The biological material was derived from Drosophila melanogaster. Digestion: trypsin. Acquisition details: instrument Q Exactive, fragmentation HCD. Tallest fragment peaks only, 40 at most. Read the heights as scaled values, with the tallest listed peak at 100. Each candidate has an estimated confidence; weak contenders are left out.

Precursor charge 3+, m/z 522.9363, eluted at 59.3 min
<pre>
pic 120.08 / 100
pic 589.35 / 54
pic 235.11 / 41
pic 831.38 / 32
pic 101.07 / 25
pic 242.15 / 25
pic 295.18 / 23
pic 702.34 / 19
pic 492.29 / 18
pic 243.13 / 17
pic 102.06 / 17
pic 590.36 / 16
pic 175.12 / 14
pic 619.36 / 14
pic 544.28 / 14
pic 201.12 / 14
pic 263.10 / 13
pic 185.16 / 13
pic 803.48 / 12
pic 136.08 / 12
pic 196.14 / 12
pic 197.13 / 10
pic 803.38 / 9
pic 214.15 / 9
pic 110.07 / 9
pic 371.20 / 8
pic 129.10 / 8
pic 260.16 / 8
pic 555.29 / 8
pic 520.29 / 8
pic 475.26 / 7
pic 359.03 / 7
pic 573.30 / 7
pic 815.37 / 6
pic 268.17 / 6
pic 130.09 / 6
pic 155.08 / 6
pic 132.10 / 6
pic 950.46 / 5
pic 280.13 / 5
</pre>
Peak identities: immonium E at 102.06; b2-17(2+) at 120.08; internal PG at 155.08; y1 at 175.12; internal PGL at 268.17; y5(2+) at 295.18; b3 at 371.20; y4-17 at 475.26; y4 at 492.29; b5-18 at 555.29; b5 at 573.30; y5 at 589.35; b6 at 702.34; b7 at 831.38
Peptide: RVDTTEEFPGLFR (99%)
Modified residues: none
Calculated mass: 1565.7838 Da
Bonds covered: 7 of 12
Neutral mass: 1565.787 Da